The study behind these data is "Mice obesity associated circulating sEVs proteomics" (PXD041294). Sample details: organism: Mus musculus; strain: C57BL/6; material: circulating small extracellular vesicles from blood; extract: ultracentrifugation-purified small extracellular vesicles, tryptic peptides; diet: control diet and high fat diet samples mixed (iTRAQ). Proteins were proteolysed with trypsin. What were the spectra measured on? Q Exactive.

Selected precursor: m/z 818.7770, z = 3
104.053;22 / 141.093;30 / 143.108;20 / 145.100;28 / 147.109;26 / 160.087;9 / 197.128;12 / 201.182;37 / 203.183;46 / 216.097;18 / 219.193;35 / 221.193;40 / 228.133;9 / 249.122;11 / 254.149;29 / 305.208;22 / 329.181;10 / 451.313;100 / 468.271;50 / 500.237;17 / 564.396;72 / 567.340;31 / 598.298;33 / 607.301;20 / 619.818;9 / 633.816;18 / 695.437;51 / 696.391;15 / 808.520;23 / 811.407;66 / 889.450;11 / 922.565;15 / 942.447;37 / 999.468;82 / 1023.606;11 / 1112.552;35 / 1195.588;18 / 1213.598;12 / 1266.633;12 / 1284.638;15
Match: (+304.21)-YVEDMGLTAFTNLMIK(+304.21)
Chance of being right: 99%
PTMs: an iTRAQ 8-plex tag on the N-terminus and an iTRAQ 8-plex tag on K16
Error: -2.8 ppm
Intensity explained: 62%
Backbone bonds with an ion: 14 of 15
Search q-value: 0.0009
Stretches of unproven order: E3-D4
Assigned peaks: 451.313 [y1]; 564.396 [y2]; 695.437 [y3]; 808.520 [y4]; 922.565 [y5]; 1023.606 [y6]; 468.271 [b1]; 567.340 [b2]; 811.407 [b4]; 942.447 [b5]; 999.468 [b6]; 1112.552 [b7]; 1213.598 [b8]; 1284.638 [b9]; 1195.588 [b8-18]; 1266.633 [b9-18]; 216.097 [internal-TN]; 228.133 [internal-NL]; 249.122 [internal-FT]; 329.181 [internal-TNL]; 104.053 [imm. M]; 305.208 [whole tag]